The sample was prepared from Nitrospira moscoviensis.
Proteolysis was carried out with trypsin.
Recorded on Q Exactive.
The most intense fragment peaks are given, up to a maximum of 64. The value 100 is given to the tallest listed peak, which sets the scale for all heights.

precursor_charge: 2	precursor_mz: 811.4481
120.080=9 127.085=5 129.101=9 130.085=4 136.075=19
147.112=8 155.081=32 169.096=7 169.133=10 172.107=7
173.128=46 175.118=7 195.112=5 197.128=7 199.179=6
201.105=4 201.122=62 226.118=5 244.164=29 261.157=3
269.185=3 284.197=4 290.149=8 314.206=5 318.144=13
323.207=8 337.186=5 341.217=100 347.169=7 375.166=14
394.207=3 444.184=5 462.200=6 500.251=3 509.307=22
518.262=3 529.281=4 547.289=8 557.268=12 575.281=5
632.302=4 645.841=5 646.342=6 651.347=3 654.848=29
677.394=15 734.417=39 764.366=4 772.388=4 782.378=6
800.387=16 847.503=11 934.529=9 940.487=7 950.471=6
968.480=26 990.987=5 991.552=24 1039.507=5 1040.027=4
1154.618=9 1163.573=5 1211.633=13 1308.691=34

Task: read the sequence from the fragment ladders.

The precursor ion (m/z 811.4481, charge 2+) has a neutral mass of 1620.882 Da.

y-ion ladder, read starting at the C-terminus, from H2O plus a proton (19.018):
y1 147.112: +128.094 = K
y2 244.164: +97.052 = P
y3 341.217: +97.053 = P
y5 509.307: +168.090 = maybe A + P; order not shown
y7 677.394: +168.087 = maybe A + P; order not shown
y8 734.417: +57.023 = G
y9 847.503: +113.086 = L/I
y10 934.529: +87.026 = S
y11 991.552: +57.023 = G
y12 1154.618: +163.066 = Y
y13 1211.633: +57.015 = G
y14 1308.691: +97.058 = P
Subtracting the last y ion from MH+: 313.20 = a stretch of undetermined residues

Reading the b ions from the N-terminus, with a proton (1.007) as the start:
b2 201.122: +200.115 = maybe L/I + S, or T + V; order not shown
b3 314.206: +113.084 = L/I

What the steps support is [200.115 Da]LPGYGSLG[168.087 Da][168.090 Da]PPK; they leave the rest open. Any L could be I.

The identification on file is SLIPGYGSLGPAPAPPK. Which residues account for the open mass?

Gap 200.115 -> SL (200.116)
Gap 168.087 -> PA (168.090)
Gap 168.090 -> PA (168.090)
The peptide's calculated mass is 1620.888 Da.

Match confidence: confident
Ion assignments: 341.217 y3; 201.122 b2; 173.128 a2; 734.417 y8; 1308.691 y14; 155.081 internal PG; 654.848 y14++; 244.164 y2; 991.552 y11; 509.307 y5; 136.075 imm(Y); 677.394 y7; 375.166 internal PGYG; 318.144 internal PGY; 1211.633 y13; 847.503 y9; 1154.618 y12; 934.529 y10; 129.101 y1-H2O; 323.207 y3-H2O; 147.112 y1; 169.096 internal PA; 462.200 internal PGYGS; 646.342 y14-H2O++ isotope; 575.281 internal PGYGSL; 127.085 internal PG-CO; 226.118 internal GPA; 337.186 internal PAPA; 645.841 y14-H2O++; 195.112 internal PP; 314.206 b3; 130.085 y1-NH3